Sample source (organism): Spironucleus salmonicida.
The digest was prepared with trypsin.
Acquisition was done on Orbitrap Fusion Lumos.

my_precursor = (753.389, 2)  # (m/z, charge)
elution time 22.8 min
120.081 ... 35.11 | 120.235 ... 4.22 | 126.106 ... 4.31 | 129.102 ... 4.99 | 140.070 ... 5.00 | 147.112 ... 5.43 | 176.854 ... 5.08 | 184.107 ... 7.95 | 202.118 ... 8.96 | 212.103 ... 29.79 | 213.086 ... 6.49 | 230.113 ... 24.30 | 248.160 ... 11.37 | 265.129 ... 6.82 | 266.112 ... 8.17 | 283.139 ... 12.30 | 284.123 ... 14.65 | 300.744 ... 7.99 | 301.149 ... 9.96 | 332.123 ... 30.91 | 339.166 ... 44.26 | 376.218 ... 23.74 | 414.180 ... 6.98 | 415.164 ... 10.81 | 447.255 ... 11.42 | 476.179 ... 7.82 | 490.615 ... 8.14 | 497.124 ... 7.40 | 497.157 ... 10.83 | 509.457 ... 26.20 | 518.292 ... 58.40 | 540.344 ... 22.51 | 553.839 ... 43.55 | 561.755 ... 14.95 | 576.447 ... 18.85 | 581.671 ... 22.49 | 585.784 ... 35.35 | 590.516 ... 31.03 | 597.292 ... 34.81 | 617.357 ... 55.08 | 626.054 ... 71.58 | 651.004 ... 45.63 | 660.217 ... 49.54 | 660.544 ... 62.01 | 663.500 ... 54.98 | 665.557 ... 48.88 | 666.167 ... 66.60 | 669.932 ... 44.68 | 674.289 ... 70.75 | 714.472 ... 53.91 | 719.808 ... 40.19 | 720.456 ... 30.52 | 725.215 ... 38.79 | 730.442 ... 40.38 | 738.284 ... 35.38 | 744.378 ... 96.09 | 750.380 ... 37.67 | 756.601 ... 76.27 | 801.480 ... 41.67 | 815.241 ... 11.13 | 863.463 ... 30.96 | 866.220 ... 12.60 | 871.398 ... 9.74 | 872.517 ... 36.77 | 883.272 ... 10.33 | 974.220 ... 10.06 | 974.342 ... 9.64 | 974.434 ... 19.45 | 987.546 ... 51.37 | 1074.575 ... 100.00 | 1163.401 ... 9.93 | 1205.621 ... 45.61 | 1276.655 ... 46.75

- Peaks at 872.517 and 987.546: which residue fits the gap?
  gap=115.029; residue=aspartate (D); residue mass=115.027

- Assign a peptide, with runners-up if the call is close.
  QTAMSDAAIVAAQTK - very likely

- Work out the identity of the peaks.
  129.102 → y1-H2O+
147.112 → y1+
202.118 → a2+
212.103 → b2-H2O+
213.086 → b2-NH3+
230.113 → b2+
248.160 → y2+
283.139 → b3-H2O+
284.123 → b3-NH3+
301.149 → b3+
376.218 → y3+
414.180 → b4-H2O+
415.164 → b4-NH3+
447.255 → y4+
518.292 → y5+
617.357 → y6+
730.442 → y7+
744.378 → precursor-H2O++
801.480 → y8+
871.398 → b9-H2O+
872.517 → y9+
987.546 → y10+
1074.575 → y11+
1205.621 → y12+
1276.655 → y13+

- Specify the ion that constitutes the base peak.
  The peak at m/z 1074.575 is y11+: the last 11 residues (SDAAIVAAQTK), charge 1+.

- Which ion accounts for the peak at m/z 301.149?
  The peak at m/z 301.149 belongs to b3+, i.e. the first 3 residues (QTA), charge 1+.

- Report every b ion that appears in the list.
  b2 and b3.